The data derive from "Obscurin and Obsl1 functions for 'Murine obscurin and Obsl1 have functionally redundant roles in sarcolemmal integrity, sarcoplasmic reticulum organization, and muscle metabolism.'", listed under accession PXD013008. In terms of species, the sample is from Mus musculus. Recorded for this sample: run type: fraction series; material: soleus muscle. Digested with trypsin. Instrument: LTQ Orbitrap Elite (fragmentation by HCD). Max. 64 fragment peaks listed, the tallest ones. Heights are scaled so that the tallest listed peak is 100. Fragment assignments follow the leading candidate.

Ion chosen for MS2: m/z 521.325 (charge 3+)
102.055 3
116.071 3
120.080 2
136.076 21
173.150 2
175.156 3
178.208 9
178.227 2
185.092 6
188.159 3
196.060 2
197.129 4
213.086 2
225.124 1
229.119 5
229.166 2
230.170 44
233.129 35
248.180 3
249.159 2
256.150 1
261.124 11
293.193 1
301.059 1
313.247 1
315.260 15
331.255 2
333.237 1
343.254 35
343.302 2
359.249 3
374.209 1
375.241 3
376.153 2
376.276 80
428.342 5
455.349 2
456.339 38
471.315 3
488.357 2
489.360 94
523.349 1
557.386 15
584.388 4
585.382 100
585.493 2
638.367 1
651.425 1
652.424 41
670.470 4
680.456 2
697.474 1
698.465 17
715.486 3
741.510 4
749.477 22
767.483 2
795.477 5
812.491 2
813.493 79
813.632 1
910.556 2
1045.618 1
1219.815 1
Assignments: 585.38 is b3; 489.36 is y2; 376.28 is y1; 813.49 is b5; 230.17 is tag ion; 652.42 is y3; 456.34 is b2; 233.13 is PY-CO internal; 343.25 is b1; 749.48 is y4; 136.08 is imm Y; 698.47 is b4; 557.39 is a3; 315.26 is a1; 261.12 is PY internal; 185.09 is DP-CO internal; 229.12 is ID internal; 428.34 is a2; 795.48 is b5-H2O; 670.47 is a4; 359.25 is y1-NH3; 375.24 is y4++; 102.06 is imm E; 680.46 is b4-H2O; 213.09 is DP internal; 376.15 is DPY internal; 374.21 is PYL internal
Best hit: [TMT6plex]-LLEIDPYLK[TMT6plex] (99%)
Modifications: a TMT 6/10/11-plex tag on the N-terminus and a TMT 6/10/11-plex tag on K9
Formula: C69[13C]8H126N12[15N]2O19
Calculated monoisotopic mass: 1560.9533 Da
Share of listed intensity explained: 89%
Bond coverage: 8 of 8
Precursor neutral mass: 1560.953 Da
Order not fixed by the main ion series: none